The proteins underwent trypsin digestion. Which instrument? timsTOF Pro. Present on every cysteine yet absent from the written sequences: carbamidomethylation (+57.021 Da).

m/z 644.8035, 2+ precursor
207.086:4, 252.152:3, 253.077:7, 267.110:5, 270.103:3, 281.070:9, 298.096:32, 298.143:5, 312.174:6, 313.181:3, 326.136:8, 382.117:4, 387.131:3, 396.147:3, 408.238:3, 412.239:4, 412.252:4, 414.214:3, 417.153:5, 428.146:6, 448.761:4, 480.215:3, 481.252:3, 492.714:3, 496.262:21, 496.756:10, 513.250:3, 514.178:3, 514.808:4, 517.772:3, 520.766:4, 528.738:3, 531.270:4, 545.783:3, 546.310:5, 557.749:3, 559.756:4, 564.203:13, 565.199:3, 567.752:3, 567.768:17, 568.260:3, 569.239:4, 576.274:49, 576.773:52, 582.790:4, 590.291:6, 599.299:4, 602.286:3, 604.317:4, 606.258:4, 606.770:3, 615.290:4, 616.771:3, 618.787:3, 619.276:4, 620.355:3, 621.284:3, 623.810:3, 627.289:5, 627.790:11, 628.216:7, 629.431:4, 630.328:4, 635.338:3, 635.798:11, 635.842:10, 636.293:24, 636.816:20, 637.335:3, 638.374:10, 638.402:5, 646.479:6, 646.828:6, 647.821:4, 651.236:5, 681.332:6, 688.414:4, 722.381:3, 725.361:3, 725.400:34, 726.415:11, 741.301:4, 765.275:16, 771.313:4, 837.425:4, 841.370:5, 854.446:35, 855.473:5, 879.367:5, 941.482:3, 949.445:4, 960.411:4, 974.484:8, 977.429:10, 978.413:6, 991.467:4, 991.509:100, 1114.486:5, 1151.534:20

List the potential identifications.
#1 HCHESNIVHR, 0.99

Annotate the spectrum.
267.110 (internal HE) | 270.103 (a2) | 298.096 (b2) | 312.174 (y2) | 417.153 (b3-H2O) | 480.215 (b8-H2O^2) | 496.262 (y8^2) | 557.749 (b9^2) | 564.203 (b4) | 567.752 (y9-NH3^2) | 576.274 (y9^2) | 576.773 (y9^2 13C) | 635.798 (precursor-H2O^2) | 636.293 (precursor-NH3^2) | 638.374 (y5) | 651.236 (b5) | 725.400 (y6) | 765.275 (b6) | 837.425 (y7-NH3) | 854.446 (y7) | 960.411 (b8-NH3) | 974.484 (y8-NH3) | 977.429 (b8) | 991.509 (y8) | 1114.486 (b9) | 1151.534 (y9)

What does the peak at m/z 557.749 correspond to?
m/z 557.749 is due to b9^2, that is, the first 9 residues (HCHESNIVH), charge 2+.